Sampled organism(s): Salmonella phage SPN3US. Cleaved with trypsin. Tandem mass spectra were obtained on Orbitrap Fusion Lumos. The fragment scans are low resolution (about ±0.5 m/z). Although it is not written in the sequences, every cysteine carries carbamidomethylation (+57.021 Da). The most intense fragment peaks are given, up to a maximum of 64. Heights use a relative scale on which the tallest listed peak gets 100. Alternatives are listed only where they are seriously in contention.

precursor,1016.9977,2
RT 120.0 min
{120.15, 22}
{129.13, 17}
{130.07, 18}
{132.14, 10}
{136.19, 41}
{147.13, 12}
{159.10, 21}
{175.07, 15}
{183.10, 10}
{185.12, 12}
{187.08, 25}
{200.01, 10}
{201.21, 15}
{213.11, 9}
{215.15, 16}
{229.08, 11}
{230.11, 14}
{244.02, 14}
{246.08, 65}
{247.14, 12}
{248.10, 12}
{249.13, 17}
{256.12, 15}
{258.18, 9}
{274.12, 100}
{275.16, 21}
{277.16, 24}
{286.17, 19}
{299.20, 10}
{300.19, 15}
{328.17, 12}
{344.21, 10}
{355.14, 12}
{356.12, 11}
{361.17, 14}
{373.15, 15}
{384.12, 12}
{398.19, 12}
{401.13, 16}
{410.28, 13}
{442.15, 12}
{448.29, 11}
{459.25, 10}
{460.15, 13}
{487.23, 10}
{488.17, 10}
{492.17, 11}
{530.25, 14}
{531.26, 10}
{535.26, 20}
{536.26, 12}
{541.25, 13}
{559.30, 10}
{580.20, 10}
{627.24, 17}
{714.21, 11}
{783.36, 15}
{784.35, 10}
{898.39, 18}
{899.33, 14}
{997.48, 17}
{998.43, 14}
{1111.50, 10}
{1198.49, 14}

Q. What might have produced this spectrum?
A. SWVDAYNSLVDTFSSLTK
Certainty: very high, 99%

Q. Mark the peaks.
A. 274.12 -> b2 | 246.08 -> a2 | 136.19 -> imm Y | 120.15 -> imm F | 159.10 -> imm W | 535.26 -> y5 | 898.39 -> y8 | 130.07 -> y1-NH3 | 997.48 -> y9 | 783.36 -> y7 | 373.15 -> b3 | 256.12 -> b2-H2O | 998.43 -> y9 13C | 230.11 -> y2-H2O | 361.17 -> y3 | 541.25 -> b5-H2O | 460.15 -> a4 | 355.14 -> b3-H2O | 248.10 -> y2 | 147.13 -> y1 | 448.29 -> y4 | 344.21 -> y3-NH3 | 488.17 -> b4 | 559.30 -> b5

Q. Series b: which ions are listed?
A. b2, b3, b4 and b5.

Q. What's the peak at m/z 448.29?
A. At m/z 448.29 the ion is y4, which denotes the last 4 residues (SLTK), charge 1+.